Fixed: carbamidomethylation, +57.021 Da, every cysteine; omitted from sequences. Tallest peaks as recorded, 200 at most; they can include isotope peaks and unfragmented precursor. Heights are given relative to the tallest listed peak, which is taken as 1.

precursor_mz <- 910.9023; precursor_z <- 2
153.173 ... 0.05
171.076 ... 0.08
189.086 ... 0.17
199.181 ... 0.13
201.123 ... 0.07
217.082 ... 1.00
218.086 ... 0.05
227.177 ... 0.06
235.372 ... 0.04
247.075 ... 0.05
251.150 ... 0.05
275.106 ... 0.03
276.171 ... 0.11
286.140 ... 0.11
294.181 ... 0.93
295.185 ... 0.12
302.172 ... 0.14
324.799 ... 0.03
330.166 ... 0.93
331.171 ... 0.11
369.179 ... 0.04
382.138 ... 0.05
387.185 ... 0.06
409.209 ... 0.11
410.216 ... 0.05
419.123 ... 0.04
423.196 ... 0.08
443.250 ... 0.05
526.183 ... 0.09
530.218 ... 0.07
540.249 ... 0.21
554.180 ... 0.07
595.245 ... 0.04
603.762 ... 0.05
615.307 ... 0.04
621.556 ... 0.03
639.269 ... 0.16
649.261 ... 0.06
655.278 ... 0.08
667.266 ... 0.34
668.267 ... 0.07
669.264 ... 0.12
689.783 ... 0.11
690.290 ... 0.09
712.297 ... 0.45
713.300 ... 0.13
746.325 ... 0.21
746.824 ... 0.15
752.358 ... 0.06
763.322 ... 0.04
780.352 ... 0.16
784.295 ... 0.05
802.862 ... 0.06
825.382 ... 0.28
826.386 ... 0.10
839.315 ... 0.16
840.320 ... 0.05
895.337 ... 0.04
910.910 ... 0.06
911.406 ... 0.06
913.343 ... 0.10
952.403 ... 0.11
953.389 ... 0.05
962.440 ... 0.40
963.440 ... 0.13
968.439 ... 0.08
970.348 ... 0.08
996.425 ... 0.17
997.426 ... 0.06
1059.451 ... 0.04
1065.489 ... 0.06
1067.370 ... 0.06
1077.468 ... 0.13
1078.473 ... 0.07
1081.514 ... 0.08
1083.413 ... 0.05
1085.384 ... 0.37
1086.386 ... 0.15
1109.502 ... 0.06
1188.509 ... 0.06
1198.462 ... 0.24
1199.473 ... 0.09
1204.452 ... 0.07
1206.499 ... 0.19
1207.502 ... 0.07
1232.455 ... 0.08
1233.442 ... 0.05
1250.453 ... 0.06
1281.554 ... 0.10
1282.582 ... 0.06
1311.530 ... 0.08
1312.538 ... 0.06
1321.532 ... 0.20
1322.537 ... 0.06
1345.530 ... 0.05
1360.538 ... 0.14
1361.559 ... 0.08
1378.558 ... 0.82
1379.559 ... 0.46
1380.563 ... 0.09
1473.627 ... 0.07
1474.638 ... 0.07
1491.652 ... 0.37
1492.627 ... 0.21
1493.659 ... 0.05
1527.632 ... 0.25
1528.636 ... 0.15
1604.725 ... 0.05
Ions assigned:
y2	294.181
y3	409.209
y4	540.249
y5	655.278
y6	712.297
y7	825.382
y8	962.440
y9	1077.468
y10	1206.499
y10 2+	603.762
y11	1321.532
y12	1378.558
y12 2+	689.783
y13	1491.652
y13 2+	746.325
y14	1604.725
y14 2+	802.862
b2	217.082
b3	330.166
b4	443.250
b9	996.425
b10	1109.502
b12	1281.554
b14	1527.632
y2-H2O	276.171
y9-H2O	1059.451
y10-H2O	1188.509
y10-NH3 2+	595.245
y12-H2O	1360.538
y13-H2O	1473.627
a2	189.086
a3	302.172
a9	968.439
a10	1081.514
precursor 2+	910.910
internal IL-CO	199.181
internal IL	227.177
internal DM	247.075
internal HL	251.150
internal LGD	286.140
internal EDH	382.138
internal GDMD	419.123
internal DHLG	423.196
b2 isotope	218.086
y2 isotope	295.185
b3 isotope	331.171
y3 isotope	410.216
y12 2+ isotope	690.290
y6 isotope	713.300
y13 2+ isotope	746.824
y7 isotope	826.386
precursor 2+ isotope	911.406
y8 isotope	963.440
b9 isotope	997.426
y9 isotope	1078.473
y10 isotope	1207.502
y11 isotope	1322.537
y12 isotope	1379.559
y12 2nd isotope	1380.563
y13-H2O isotope	1474.638
b14 isotope	1528.636
Peptide call: TDILGDEDHLGDMDFK (confidence 99%)
PTMs: none
Theoretical neutral mass: 1819.7934 Da
Species: Cupriavidus metallidurans

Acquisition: Sample origin: Cupriavidus metallidurans CH34. The peptides come from proteins digested with trypsin. Recorded with HCD fragmentation (instrument: Orbitrap Exploris 480).